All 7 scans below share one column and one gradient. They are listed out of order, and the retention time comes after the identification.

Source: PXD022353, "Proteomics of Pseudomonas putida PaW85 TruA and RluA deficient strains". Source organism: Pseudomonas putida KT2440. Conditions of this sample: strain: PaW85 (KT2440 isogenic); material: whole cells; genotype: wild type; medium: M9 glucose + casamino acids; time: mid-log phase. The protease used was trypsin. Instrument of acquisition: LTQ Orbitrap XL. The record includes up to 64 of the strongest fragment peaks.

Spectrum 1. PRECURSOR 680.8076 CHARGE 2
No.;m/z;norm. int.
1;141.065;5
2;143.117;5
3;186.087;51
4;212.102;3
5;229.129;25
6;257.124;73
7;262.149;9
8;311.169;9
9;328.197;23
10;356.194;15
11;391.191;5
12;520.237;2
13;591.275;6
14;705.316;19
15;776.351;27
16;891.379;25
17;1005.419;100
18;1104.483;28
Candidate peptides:
1. GGAAVNDANAEESR (0.99)
Assignments: 262.149 -> y2; 391.191 -> y3; 520.237 -> y4; 591.275 -> y5; 705.316 -> y6; 776.351 -> y7; 891.379 -> y8; 1005.419 -> y9; 1104.483 -> y10; 186.087 -> b3; 257.124 -> b4; 356.194 -> b5; 229.129 -> a4; 328.197 -> a5
Retention time: 35.5 min

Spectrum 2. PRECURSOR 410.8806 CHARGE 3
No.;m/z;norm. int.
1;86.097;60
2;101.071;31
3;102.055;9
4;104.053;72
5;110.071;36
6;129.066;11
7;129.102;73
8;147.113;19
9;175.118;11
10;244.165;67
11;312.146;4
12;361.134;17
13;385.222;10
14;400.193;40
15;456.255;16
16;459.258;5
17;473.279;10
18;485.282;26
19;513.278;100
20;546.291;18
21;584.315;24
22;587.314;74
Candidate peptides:
1. NRELMGATNPK (0.99)
Assignments: 147.113 -> y1; 244.165 -> y2; 459.258 -> y4; 587.314 -> y6; 400.193 -> b3; 513.278 -> b4; 129.102 -> y1-18; 485.282 -> a4; 101.071 -> int GA-28; 129.066 -> int GA; 86.097 -> Imm-L/I; 102.055 -> Imm-E; 104.053 -> Imm-M
Retention time: 42.4 min

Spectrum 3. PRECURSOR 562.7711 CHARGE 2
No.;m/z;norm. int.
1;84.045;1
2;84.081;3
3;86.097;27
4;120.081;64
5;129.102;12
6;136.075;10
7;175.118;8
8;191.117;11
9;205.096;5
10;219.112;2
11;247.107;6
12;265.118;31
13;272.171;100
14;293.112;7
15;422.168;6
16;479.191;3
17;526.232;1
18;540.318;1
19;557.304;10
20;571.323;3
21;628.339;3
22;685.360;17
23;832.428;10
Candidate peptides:
1. EYFGAGLDPR (0.99)
Assignments: 175.118 -> y1; 272.171 -> y2; 557.304 -> y5; 628.339 -> y6; 685.360 -> y7; 832.428 -> y8; 293.112 -> b2; 422.168 -> b3-18; 479.191 -> b4-18; 265.118 -> a2; 205.096 -> int FG; 84.045 -> Imm-E-18; 86.097 -> Imm-L/I; 120.081 -> Imm-F; 136.075 -> Imm-Y
Retention time: 117.2 min

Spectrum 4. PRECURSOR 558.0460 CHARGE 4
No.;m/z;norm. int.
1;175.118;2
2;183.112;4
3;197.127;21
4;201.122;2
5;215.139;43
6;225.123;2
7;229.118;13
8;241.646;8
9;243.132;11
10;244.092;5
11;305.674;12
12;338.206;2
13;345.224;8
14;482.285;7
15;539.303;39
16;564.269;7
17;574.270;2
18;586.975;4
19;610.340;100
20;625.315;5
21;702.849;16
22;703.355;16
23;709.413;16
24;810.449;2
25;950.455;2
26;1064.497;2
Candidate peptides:
1. ELLDAGLLHEDVNTVAGHGLR (0.99)
Assignments: 175.118 -> y1; 345.224 -> y3; 482.285 -> y4; 241.646 -> y4(2+); 539.303 -> y5; 610.340 -> y6; 305.674 -> y6(2+); 709.413 -> y7; 810.449 -> y8; 702.849 -> y13(2+); 586.975 -> y17(3+); 625.315 -> y18(3+); 243.132 -> b2; 225.123 -> b2-18; 338.206 -> b3-18; 215.139 -> a2; 183.112 -> int TV-18; 201.122 -> int TV; 229.118 -> int LD; 244.092 -> int DAG; 703.355 -> y13(2+) M+1
Retention time: 166.9 min

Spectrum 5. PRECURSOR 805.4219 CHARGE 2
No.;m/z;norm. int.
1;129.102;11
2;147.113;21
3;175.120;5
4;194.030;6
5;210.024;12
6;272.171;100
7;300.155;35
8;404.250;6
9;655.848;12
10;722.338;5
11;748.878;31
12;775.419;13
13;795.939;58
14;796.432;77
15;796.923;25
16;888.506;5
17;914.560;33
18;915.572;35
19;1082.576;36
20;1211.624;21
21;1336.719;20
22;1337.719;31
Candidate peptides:
1. IGEVEGHIEEIGTVK (0.99)
Assignments: 147.113 -> y1; 404.250 -> y4; 775.419 -> y7; 888.506 -> y8; 1082.576 -> y10; 1211.624 -> y11; 655.848 -> y12(2+); 748.878 -> y14(2+); 300.155 -> b3; 722.338 -> b7; 129.102 -> y1-18
Retention time: 111.0 min

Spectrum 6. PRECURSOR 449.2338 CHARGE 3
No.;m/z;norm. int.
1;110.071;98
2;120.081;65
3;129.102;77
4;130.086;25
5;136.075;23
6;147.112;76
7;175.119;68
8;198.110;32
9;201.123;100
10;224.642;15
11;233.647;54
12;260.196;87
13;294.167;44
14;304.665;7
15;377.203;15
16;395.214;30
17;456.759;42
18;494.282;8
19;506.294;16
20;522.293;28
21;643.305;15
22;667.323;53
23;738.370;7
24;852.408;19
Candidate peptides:
1. RHTVNSEFDIK (0.99)
Assignments: 147.112 -> y1; 260.196 -> y2; 522.293 -> y4; 738.370 -> y6; 852.408 -> y7; 294.167 -> b2; 395.214 -> b3; 198.110 -> b3(2+); 494.282 -> b4; 304.665 -> b5(2+); 129.102 -> y1-18; 130.086 -> y1-17; 377.203 -> b3-18; 201.123 -> int TV; 110.071 -> Imm-H; 120.081 -> Imm-F
Retention time: 59.3 min

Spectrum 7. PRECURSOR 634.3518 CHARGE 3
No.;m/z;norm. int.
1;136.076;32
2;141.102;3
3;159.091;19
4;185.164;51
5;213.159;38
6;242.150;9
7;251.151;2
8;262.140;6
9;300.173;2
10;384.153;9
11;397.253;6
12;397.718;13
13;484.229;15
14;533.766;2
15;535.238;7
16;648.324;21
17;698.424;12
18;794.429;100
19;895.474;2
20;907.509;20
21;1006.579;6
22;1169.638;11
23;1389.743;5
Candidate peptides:
1. VLLWGYYVIPNWHIK (0.99)
Assignments: 397.253 -> y3; 794.429 -> y6; 397.718 -> y6(2+); 907.509 -> y7; 1006.579 -> y8; 1169.638 -> y9; 1389.743 -> y11; 213.159 -> b2; 895.474 -> b7; 185.164 -> a2; 251.151 -> int HI; 384.153 -> int GYY; 535.238 -> int PNWH; 648.324 -> int PNWHI; 136.076 -> Imm-Y; 159.091 -> Imm-W
Retention time: 234.4 min